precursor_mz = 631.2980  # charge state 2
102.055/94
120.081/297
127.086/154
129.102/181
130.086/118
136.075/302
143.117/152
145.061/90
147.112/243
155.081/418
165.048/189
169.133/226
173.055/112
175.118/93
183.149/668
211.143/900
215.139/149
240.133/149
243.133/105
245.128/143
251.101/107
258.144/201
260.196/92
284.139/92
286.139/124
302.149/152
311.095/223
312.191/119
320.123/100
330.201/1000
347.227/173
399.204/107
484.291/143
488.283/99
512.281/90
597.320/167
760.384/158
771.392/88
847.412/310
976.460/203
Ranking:
#1 N[Deamidated]GLESYSYSLK - 98%
Mods: deamidation on N1
Formula: C56H84N12O21
Mass error: -4.7 ppm
Backbone bonds with an ion: 8 of 10
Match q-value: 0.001
Precursor neutral mass: 1260.581 Da
Fragment matches:
102.055	immonium E
129.102	y1-18
130.086	y1-17
136.075	immonium Y
145.061	a2
147.112	y1
173.055	b2
258.144	a3
260.196	y2
286.139	b3
330.201	y3-17
347.227	y3
597.320	y5
760.384	y6
847.412	y7
976.460	y8

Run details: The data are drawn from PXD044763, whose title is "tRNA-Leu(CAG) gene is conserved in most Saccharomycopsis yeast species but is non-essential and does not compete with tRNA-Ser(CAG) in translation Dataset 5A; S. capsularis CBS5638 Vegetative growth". Sample species: Saccharomycopsis capsularis. Sample conditions: strain: CBS5638; material: cells; time: 3 days (vegetative growth); medium: YPD agar. Enzymatic digestion was performed using trypsin. MS/MS on Q Exactive, fragmentation by HCD.